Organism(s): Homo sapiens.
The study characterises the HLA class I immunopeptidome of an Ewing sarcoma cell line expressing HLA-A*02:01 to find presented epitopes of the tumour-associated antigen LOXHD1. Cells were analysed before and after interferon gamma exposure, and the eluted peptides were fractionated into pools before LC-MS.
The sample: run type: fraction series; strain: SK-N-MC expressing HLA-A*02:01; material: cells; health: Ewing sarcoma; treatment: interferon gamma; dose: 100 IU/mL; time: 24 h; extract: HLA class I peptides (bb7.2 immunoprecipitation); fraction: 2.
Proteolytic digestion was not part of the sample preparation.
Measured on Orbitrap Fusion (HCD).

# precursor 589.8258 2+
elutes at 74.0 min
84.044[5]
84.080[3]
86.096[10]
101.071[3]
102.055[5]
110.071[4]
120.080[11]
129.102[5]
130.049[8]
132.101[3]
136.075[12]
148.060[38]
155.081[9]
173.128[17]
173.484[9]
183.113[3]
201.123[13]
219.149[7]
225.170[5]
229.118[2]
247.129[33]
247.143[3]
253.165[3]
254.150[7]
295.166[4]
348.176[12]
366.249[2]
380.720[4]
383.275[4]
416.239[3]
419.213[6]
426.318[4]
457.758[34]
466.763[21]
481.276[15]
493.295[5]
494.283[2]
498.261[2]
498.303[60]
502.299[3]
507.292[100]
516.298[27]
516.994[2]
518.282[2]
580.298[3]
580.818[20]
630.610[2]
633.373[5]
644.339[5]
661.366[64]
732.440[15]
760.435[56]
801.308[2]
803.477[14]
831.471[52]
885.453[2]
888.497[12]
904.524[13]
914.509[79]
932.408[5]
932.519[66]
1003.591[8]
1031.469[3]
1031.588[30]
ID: RLLDYVATVE (confidence 0.99)
Modified residues: none
Precursor error: +2.3 ppm
Share of listed intensity explained: 88%
Cleavages seen: 7 of 9
Source protein: Dual E2 ubiquitin-conjugating enzyme/E3 ubiquitin-protein ligase BIRC6 (BIRC6, Q9NR09)
Measured neutral mass: 1177.637 Da
Residues the ladder does not order: R1-L3
Identified fragments: {"148.060": "y1 +E", "247.129": "y2 +V", "348.176": "y3 +T", "419.213": "y4 +A", "518.282": "y5 +V", "383.275": "b3 +RLL", "498.303": "b4 +D", "661.366": "b5 +Y", "760.435": "b6 +V", "380.720": "b6++", "831.471": "b7 +A", "416.239": "b7++", "932.519": "b8 +T", "466.763": "b8++", "1031.588": "b9 +V", "516.298": "b9++", "130.049": "y1-H2O", "229.118": "y2-H2O", "253.165": "b2-NH3", "366.249": "b3-NH3", "481.276": "b4-NH3", "644.339": "b5-NH3", "914.509": "b8-H2O", "457.758": "b8-H2O++", "507.292": "b9-H2O++", "633.373": "a5", "732.440": "a6", "803.477": "a7", "904.524": "a8", "1003.591": "a9", "580.818": "precursor-H2O++", "173.128": "internal TV-CO", "183.113": "internal TV-H2O", "201.123": "internal TV", "84.044": "imm E-H2O", "86.096": "imm L/I", "102.055": "imm E", "136.075": "imm Y"}